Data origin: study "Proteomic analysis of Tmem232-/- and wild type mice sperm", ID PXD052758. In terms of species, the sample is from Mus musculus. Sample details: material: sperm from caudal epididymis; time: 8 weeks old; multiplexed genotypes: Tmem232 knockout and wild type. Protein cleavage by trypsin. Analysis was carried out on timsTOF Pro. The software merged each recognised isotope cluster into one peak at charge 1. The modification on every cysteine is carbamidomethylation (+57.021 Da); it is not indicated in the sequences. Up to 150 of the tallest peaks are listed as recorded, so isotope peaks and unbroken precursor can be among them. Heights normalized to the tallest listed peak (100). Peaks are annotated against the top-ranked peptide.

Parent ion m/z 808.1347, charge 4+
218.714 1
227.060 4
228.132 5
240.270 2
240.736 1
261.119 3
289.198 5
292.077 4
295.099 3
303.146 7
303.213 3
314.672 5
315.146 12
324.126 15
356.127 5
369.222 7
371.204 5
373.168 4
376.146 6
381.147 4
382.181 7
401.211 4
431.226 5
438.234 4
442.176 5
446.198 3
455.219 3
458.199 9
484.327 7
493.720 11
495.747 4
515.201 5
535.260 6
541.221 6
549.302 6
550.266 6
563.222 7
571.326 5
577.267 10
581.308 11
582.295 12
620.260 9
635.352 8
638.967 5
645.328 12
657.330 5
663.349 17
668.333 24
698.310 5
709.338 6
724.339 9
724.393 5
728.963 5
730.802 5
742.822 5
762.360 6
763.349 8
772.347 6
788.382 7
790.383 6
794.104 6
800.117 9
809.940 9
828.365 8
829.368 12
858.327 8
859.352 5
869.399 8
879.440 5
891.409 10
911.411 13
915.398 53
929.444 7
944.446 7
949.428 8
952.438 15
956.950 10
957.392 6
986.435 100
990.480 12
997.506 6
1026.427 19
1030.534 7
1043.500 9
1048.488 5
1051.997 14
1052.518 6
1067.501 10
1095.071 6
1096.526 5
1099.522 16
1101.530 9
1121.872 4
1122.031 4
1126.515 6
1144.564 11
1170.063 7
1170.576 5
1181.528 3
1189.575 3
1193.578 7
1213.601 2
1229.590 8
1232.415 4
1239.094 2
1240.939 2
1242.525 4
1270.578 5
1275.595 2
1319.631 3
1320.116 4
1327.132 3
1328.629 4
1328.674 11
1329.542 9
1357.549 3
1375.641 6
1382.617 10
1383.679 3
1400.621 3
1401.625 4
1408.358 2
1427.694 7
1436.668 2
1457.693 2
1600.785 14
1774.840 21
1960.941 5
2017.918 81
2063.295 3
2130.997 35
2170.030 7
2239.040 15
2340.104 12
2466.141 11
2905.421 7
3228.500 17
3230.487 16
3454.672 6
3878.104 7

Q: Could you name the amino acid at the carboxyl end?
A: Lysine (K)

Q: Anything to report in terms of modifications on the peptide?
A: No reportable modification.

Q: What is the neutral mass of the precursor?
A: 3228.510 Da, obtained as 4 × (m/z − 1.00728).

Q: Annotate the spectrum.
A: 303.21: y2, 581.31: y4, 668.33: y5, 828.37: y6, 915.40: y7, 458.20: y7++, 986.44: y8, 493.72: y8++, 1099.52: y9, 550.27: y9++, 1383.68: y12, 1774.84: y15, 1170.06: y20++, 1327.13: y22++, 324.13: b3, 381.15: b4, 577.27: b6, 763.35: b7, 382.18: b7++, 891.41: b8, 990.48: b9, 495.75: b9++, 952.44: b17++, 2017.92: b18, 2131.00: b19, 401.21: y3-NH3, 373.17: b7-H2O++, 1043.50: b10-H2O, 1229.59: b11-H2O, 228.13: internal QV, 315.15: internal WQ

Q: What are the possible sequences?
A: GHEGPVWQVAWAHPMYGNILASCSYDRK [99%]

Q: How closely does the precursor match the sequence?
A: Calculation gives m/z 808.1328, hence an error of +2.3 ppm.

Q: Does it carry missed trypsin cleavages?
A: 1; cleavage was missed after R27.

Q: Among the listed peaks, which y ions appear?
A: y2, y4, y5, y6, y7, y8, y9, y12, y15, y20 and y22.